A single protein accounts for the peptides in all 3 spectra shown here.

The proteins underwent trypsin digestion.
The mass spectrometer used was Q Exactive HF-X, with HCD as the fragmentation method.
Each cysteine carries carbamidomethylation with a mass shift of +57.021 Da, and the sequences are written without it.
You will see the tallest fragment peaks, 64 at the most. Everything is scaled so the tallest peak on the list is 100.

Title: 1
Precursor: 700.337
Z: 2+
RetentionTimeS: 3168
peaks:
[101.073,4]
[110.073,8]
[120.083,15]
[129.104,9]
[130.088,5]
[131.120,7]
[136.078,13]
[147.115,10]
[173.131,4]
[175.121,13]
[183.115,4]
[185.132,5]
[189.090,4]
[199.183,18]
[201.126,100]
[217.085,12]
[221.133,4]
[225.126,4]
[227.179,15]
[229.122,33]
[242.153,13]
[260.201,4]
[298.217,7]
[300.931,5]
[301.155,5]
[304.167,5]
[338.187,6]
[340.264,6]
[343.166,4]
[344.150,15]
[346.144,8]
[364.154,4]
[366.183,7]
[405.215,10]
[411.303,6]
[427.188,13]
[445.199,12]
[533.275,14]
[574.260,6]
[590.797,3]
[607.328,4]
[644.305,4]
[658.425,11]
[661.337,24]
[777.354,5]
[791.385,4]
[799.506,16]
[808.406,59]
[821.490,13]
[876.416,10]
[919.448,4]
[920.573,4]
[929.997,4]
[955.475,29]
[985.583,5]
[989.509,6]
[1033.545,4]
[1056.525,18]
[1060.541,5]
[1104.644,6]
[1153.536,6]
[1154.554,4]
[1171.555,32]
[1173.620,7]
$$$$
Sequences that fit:
#1 DIDTFFQQTER - firm, 99%
Labelled peaks:
  101.073 immonium Q
  120.083 immonium F
  175.121 y1
  189.090 internal-DT-CO
  201.126 a2
  217.085 internal-DT
  229.122 b2
  304.167 y2
  344.150 b3
  346.144 internal-DTF-H2O
  364.154 internal-DTF
  405.215 y3
  427.188 b4-H2O
  445.199 b4
  533.275 y4
  574.260 b5-H2O
  644.305 y5-NH3
  661.337 y5
  791.385 y6-NH3
  808.406 y6
  955.475 y7
  1056.525 y8
  1153.536 y9-H2O
  1171.555 y9

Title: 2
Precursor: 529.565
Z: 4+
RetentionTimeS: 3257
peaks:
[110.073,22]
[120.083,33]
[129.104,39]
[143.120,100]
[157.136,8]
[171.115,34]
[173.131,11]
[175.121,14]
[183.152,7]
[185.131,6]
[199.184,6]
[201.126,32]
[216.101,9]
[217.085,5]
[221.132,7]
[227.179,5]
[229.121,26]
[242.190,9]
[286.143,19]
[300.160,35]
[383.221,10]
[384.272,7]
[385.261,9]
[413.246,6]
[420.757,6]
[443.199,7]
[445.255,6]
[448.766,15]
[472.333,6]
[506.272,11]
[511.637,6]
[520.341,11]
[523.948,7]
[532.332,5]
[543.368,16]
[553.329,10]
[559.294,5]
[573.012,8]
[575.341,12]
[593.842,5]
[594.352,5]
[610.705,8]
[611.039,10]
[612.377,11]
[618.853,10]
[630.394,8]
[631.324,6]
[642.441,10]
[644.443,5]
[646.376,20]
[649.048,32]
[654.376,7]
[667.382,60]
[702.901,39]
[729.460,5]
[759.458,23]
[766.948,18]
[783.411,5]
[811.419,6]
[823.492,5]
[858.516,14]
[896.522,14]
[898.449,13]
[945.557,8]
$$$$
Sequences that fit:
#1 AVDLALKAPSGPVHLNFPLR - firm, 99%
Labelled peaks:
  110.073 immonium H
  120.083 immonium F
  143.120 a2
  157.136 internal-LA-CO
  171.115 b2
  175.121 y1
  185.131 internal-LA
  201.126 internal-DL-CO
  229.121 internal-DL
  242.190 internal-LK
  286.143 b3
  300.160 internal-DLA
  385.261 y3
  413.246 internal-DLAL
  445.255 y12 3+
  448.766 y7 2+
  511.637 y14 3+
  532.332 y4
  573.012 y16 3+
  575.341 y10 2+
  610.705 y17 3+
  611.039 y17 3+ isotope
  618.853 y11 2+
  646.376 y5
  649.048 y18 3+
  667.382 y12 2+
  702.901 y13 2+
  759.458 y6
  766.948 y14 2+
  823.492 y15 2+
  896.522 y7

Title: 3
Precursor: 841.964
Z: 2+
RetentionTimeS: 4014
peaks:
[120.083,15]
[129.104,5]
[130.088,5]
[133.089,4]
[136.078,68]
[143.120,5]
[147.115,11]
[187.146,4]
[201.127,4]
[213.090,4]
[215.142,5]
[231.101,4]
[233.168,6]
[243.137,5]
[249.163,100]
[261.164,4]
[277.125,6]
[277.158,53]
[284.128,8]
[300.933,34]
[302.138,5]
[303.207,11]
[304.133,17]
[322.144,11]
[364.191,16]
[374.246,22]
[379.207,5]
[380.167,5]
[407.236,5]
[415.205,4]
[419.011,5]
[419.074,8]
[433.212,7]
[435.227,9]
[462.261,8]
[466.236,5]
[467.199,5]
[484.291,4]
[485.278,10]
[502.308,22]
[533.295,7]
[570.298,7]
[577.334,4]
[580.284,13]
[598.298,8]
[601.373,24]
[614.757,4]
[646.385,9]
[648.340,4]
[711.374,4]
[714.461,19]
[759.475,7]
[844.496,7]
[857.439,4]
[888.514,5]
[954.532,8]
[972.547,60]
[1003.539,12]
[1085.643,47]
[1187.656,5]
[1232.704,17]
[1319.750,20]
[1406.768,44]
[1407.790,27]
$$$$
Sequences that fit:
#1 YLSSFIEELVQAGVK - firm, 99%
Labelled peaks:
  120.083 immonium F
  129.104 y1-H2O
  130.088 y1-NH3
  136.078 immonium Y
  147.115 y1
  201.127 internal-LS
  215.142 internal-IE-CO
  233.168 internal-FI-CO
  243.137 internal-IE
  249.163 a2
  261.164 internal-FI
  277.158 b2
  303.207 y3
  304.133 internal-SSF-H2O
  322.144 internal-SSF
  364.191 b3
  374.246 y4
  433.212 b4-H2O
  435.227 internal-LSSF
  485.278 y5-NH3
  502.308 y5
  570.298 a5
  580.284 b5-H2O
  598.298 b5
  601.373 y6
  711.374 b6
  714.461 y7
  954.532 y9-H2O
  972.547 y9
  1085.643 y10
  1232.704 y11
  1319.750 y12
  1406.768 y13

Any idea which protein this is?
2-succinyl-5-enolpyruvyl-6-hydroxy-3-cyclohexene-1-carboxylate synthase (menD, A0A1D2LSD9, Brochothrix thermosphacta).

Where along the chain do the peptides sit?
YLSSFIEELVQAGVK (11-25), AVDLALKAPSGPVHLNFPLR (157-176), DIDTFFQQTER (413-423).

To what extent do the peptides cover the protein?
46 out of 581 residues (8%).